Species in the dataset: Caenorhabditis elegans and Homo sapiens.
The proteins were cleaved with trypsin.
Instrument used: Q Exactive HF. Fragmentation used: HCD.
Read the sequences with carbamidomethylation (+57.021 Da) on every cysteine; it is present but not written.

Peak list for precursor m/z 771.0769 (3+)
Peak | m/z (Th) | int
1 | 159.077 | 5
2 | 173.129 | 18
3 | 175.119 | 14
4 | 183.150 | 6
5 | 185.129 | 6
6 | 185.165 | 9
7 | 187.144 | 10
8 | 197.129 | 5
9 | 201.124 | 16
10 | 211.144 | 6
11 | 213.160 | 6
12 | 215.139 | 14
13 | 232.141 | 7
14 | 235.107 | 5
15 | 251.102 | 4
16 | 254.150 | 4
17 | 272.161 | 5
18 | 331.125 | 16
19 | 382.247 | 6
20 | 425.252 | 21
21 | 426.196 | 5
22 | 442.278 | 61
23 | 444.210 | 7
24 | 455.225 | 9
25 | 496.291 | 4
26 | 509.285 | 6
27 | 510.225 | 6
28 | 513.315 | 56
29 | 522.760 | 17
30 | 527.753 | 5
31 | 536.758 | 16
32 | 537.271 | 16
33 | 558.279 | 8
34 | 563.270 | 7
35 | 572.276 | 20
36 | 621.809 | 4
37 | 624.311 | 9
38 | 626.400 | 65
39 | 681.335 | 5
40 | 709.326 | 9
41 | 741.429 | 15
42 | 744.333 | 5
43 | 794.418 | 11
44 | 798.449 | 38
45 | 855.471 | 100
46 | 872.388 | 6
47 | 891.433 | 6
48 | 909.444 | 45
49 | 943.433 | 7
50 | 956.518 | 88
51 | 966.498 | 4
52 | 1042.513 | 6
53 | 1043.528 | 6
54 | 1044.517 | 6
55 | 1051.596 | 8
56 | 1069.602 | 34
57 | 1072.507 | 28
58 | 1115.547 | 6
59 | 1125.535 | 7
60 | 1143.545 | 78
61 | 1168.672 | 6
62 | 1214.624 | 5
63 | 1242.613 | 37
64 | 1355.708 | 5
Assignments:
y1 +R 175.12
y2 +G 232.14
y4 +PL 442.28
y5 +A 513.32
y6 +I 626.40
y7 +D 741.43
y8 +G 798.45
y9 +G 855.47
y10 +T 956.52
y11 +L 1069.60
y12 +V 1168.67
b2 +SL 201.12
b3 +A 272.16
b6 +QHS 624.31
b7 +G 681.34
b8 +L 794.42
b9 +D 909.44
b9^2 455.23
b10 +Y 1072.51
b10^2 536.76
b11 +A 1143.55
b11^2 572.28
b12 +V 1242.61
b12^2 621.81
b13 +L 1355.71
y4-NH3 425.25
y5-NH3 496.29
y11-H2O 1051.60
b3-H2O 254.15
b9-H2O 891.43
b10-H2O^2 527.75
b11-H2O 1125.54
b11-H2O^2 563.27
a2 173.13
a10 1044.52
a11 1115.55
a12 1214.62
internal TG 159.08
internal PL-CO 183.15
internal LA 185.13
internal VL-CO 185.17
internal LT-CO 187.14
internal LT-H2O 197.13
internal PL 211.14
internal VL 213.16
internal LT 215.14
internal YA 235.11
internal TGGD 331.13
Shortlist:
1. SLAQHSGLDYAVLTGGDIAPLGR 0.99
Molecular formula: C101H163N29O33; Monoisotopic mass: 2310.1968 Da; Error: +5.2 ppm; Intensity explained: 89%; Protein match: ATPase family AAA domain-containing protein 3 (atad-3, Q20748); Location: 361-383; Precursor neutral mass: 2310.209 Da; Residues whose order the peaks leave open: S1-L2, Q4-S6, P20-L21